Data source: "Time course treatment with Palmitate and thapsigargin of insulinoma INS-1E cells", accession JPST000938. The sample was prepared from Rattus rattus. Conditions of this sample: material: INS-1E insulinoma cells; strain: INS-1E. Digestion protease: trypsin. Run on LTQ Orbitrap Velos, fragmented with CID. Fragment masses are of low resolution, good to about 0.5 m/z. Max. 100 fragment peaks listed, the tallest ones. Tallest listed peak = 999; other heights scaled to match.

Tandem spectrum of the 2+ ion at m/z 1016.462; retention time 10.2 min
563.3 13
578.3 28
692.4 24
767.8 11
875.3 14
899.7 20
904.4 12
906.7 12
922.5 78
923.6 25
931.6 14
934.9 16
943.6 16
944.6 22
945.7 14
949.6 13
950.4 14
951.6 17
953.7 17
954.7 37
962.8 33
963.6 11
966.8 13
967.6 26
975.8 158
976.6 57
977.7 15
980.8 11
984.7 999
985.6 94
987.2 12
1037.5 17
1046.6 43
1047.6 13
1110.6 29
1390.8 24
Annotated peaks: {"578.3": "y5", "922.5": "y8 +TNE", "692.4": "b3 +[iTRAQ8plex]-EEE", "1110.6": "b6 +M[Oxidation]RD", "967.6": "a5", "923.6": "y8 13C"}
Sequence: [iTRAQ8plex]-EEEM[Oxidation]RDTNESTNTR
Conf.: strong, 90%
Modified residues: an iTRAQ 8-plex tag on the N-terminus and oxidation on M4; Molecular formula: C71[13C]7H130N25[15N]O35S; Explained intensity: 11%; Bonds covered: 3 of 13; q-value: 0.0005; Protein: Transmembrane emp24 domain-containing protein 10 (Tmed10, Q63584); Protein positions: 172-185; Precursor neutral mass: 2030.909 Da; Order not fixed by the main ion series: E1-E3, M4-D6, T7-E9, S10-R14